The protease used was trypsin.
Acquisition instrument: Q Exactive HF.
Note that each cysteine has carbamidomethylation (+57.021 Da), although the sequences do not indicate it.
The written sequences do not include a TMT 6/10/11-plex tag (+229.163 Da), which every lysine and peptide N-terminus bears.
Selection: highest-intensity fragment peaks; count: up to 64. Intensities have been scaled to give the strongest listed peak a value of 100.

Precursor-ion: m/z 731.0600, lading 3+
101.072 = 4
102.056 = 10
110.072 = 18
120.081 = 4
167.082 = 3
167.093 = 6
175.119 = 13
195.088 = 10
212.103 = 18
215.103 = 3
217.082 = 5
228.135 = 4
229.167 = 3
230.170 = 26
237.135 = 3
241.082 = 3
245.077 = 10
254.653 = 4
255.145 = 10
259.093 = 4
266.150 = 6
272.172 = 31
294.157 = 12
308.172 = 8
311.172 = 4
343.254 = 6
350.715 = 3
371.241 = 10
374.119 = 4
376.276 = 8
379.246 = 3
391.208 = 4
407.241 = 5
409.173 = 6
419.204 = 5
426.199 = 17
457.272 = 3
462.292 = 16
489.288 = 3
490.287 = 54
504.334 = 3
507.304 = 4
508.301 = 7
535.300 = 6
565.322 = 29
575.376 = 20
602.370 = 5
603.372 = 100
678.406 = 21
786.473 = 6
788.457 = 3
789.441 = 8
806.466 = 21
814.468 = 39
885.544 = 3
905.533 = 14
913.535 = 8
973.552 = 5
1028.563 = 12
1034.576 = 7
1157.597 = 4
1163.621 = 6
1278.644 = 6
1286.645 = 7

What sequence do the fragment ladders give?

Neutral precursor mass: 2190.158 Da, from m/z 731.0600 at charge 3+.

y series, read from the C-terminus, starting from water plus a proton (19.018):
y1 175.119: +156.101 = R
y2 272.172: +97.053 = P
y3 371.241: +99.069 = V
y4 508.301: +137.060 = H
y5 565.322: +57.021 = G
y6 678.406: +113.084 = L/I
y7 806.466: +128.060 = Q
y8 905.533: +99.067 = V
y9 1034.576: +129.043 = E
y10 1163.621: +129.045 = E
y11 1278.644: +115.023 = D
Remaining mass between the last y ion and MH+: 912.52 = an unresolved gap

b series from the N-terminal end, starting value H+ (1.007):
b2 490.287: +489.280 = a gap consistent with L/I + M(+15.99), or P + Y, after taking off the terminal +229.16
b3 603.372: +113.085 = L/I
b5 814.468: +211.096 = a gap consistent with N + P
b6 913.535: +99.067 = V
b7 1028.563: +115.028 = D
b8 1157.597: +129.034 = E
b9 1286.645: +129.048 = E

Together the steps give [gap 489.280]L[gap 211.096]VDEEVQLGHVPR, with each open stretch written as its mass. Read L as L or I.

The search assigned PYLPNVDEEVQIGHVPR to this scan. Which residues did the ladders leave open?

(tmt)-PY weighs 489.279, for the gap of 489.280.
PN weighs 211.096, for the gap of 211.096.
Its calculated mass is 2190.164 Da, and the precursor gives 2190.158.

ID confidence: high
Interpreted peaks: y1 (175.119) | y2 (272.172) | y3 (371.241) | y4 (508.301) | y4^2 (254.653) | y5 (565.322) | y6 (678.406) | y7 (806.466) | y8 (905.533) | y9 (1034.576) | y10 (1163.621) | y11 (1278.644) | b2 (490.287) | b3 (603.372) | b5 (814.468) | b6 (913.535) | b7 (1028.563) | b8 (1157.597) | b9 (1286.645) | y2-NH3 (255.145) | y7-NH3 (789.441) | a2 (462.292) | a3 (575.376) | a5 (786.473) | a6 (885.544) | internal-GH-CO (167.093) | internal-GH (195.088) | internal-PN (212.103) | internal-VD (215.103) | internal-DE-CO (217.082) | internal-VQ (228.135) | internal-HV (237.135) | internal-EE-H2O (241.082) | internal-DE (245.077) | internal-EE (259.093) | internal-GHV (294.157) | internal-IGH (308.172) | internal-PNV (311.172) | internal-DEE (374.119) | internal-GHVP (391.208) | internal-IGHV (407.241) | internal-PNVD (426.199) | imm(Q) (101.072) | imm(E) (102.056) | imm(H) (110.072) | whole tag (230.170)